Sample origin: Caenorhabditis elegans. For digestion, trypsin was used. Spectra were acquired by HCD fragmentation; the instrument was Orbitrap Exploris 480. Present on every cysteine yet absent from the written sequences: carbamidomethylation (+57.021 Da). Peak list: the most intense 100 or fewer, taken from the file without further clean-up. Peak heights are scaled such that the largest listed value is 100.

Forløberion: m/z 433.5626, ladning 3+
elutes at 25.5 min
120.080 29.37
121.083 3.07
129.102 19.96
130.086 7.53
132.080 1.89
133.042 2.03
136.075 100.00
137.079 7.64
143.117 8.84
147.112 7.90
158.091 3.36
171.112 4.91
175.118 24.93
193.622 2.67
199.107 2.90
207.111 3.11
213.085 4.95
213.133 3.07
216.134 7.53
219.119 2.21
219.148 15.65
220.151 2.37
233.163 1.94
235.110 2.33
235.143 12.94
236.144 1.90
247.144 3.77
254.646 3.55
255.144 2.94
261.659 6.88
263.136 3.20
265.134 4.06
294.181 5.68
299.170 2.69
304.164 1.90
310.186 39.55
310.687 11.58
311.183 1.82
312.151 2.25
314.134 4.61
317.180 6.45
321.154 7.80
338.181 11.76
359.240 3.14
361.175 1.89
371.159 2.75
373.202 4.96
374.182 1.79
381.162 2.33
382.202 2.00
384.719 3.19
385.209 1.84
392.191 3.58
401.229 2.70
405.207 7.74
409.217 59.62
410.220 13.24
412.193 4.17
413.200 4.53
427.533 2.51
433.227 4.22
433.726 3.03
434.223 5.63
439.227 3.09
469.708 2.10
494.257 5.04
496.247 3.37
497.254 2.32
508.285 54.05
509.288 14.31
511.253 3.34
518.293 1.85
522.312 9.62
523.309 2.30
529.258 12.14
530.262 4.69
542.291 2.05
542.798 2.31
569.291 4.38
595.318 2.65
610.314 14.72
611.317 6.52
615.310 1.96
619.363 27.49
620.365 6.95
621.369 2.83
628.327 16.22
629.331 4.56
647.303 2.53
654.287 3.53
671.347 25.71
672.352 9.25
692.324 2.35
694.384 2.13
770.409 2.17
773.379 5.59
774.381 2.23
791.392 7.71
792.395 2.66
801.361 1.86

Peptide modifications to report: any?
None.

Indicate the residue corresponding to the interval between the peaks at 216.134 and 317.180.
Spacing 101.046 -> threonine (T), residue mass 101.048.

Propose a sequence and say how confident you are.
* SKTPDVYVAYR [0.99]

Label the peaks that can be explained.
immonium Y at 136.08 | immonium Y isotope at 137.08 | int. VA-CO at 143.12 | y1-NH3 at 158.09 | int. VA at 171.11 | y1 at 175.12 | b2-NH3 at 199.11 | int. PD at 213.09 | b2 at 216.13 | int. VY-CO at 235.14 | int. VY-CO isotope at 236.14 | y4++ at 254.65 | int. VY at 263.14 | b5++ at 265.13 | b3-H2O at 299.17 | int. PDV at 312.15 | int. TPD at 314.13 | b3 at 317.18 | y2-NH3 at 321.15 | y2 at 338.18 | y3-NH3 at 392.19 | y3 at 409.22 | y3 isotope at 410.22 | int. TPDV at 413.20 | y4 at 508.29 | y4 isotope at 509.29 | b5-H2O at 511.25 | b5 at 529.26 | b5 isotope at 530.26 | b6-H2O at 610.31 | b6-H2O isotope at 611.32 | b6 at 628.33 | b6 isotope at 629.33 | y5 at 671.35 | y5 isotope at 672.35 | y6 at 770.41 | b7-H2O at 773.38 | b7-H2O isotope at 774.38 | b7 at 791.39 | b7 isotope at 792.40

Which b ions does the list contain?
b2, b3, b5, b6 and b7.

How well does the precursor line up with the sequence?
The error is -0.5 ppm, given a calculated m/z of 433.5628.

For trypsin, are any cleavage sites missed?
missed=1; after K2.